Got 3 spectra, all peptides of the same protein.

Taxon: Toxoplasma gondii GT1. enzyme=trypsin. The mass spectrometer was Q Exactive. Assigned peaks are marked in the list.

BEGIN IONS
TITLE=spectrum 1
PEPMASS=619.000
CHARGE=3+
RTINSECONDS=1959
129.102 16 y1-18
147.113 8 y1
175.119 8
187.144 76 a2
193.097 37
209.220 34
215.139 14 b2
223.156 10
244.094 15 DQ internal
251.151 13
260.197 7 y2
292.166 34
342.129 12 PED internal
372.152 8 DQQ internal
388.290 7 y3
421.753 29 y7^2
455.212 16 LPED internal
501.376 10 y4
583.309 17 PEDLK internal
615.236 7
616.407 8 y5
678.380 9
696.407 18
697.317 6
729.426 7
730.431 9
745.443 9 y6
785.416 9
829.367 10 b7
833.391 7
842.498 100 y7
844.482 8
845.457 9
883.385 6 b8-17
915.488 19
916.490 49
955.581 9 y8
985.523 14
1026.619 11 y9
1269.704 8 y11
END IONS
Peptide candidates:
* TIDQQNEALPEDLKIK | high

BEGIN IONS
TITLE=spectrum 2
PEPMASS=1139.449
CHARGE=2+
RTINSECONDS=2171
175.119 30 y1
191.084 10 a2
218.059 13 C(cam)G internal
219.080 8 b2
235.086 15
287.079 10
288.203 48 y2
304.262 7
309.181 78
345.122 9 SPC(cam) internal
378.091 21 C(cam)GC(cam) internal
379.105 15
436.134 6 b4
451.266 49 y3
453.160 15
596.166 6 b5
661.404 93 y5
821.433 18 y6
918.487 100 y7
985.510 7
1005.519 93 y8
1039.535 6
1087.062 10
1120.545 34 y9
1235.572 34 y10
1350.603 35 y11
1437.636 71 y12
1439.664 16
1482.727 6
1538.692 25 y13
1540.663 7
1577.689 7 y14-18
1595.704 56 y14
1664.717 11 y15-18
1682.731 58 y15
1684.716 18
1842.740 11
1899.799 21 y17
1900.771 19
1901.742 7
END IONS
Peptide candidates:
* SMC(cam)GC(cam)SGTSDDDSPC(cam)PLYLR | high

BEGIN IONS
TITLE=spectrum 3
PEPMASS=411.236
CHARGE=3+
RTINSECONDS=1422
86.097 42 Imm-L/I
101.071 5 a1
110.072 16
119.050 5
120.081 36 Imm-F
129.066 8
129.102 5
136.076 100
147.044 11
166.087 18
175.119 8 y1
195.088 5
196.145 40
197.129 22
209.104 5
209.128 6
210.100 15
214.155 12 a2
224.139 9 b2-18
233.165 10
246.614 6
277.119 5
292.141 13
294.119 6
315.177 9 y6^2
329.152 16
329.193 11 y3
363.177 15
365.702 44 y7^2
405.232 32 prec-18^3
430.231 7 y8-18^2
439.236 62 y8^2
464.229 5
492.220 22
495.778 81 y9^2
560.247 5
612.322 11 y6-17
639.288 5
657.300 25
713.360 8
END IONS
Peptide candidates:
* QILFTGSRPGR | high

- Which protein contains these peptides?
  Microneme protein MIC2 (TGGT1_201780, A0A125YK19).

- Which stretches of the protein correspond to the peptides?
  QILFTGSRPGR (166-176), SMCGCSGTSDDDSPCPLYLR (227-246), TIDQQNEALPEDLKIK (569-584).

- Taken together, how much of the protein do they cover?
  covered=47; length=769 residues; coverage=6%